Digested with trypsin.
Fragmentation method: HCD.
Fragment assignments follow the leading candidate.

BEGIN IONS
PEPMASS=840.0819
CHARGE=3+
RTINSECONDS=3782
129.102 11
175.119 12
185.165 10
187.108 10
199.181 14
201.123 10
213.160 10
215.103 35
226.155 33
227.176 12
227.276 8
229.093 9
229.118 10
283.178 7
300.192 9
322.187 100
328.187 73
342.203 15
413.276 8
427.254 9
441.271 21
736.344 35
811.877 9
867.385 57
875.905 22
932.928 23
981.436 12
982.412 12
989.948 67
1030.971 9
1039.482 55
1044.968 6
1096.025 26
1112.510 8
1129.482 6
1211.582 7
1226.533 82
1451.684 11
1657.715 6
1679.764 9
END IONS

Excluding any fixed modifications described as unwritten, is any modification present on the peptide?
No reportable modification.

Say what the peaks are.
175.119: y(1) +R, 322.187: y(2) +F, 736.344: y(6), 867.385: y(7) +M, 982.412: y(8) +D, 1129.482: y(9) +F, 1226.533: y(10) +P, 1451.684: y(12) +PK, 811.877: y(15)²⁺ +GGG, 1679.764: y(16) +G, 875.905: y(17)²⁺ +A, 932.928: y(18)²⁺ +N, 989.948: y(19)²⁺ +N, 1039.482: y(20)²⁺ +V, 1096.025: y(21)²⁺ +L, 215.103: b(2) +VD, 328.187: b(3) +I, 441.271: b(4) +L, 981.436: y(19)-NH3²⁺, 1030.971: y(20)-NH3²⁺, 187.108: a(2), 300.192: a(3), 413.276: a(4), 185.165: int LV-CO, 199.181: int IL-CO, 201.123: int DI-CO, 213.160: int LV, 226.155: int PK, 227.176: int IL, 229.093: int NN, 229.118: int DI, 283.178: int GPK, 342.203: int DIL

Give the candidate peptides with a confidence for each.
VDILVNNAGGGGPKPFDMPMADFR, probability 99%

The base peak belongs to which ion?
The ion y(2) accounts for m/z 322.187: the last 2 residues (FR), charge 1+.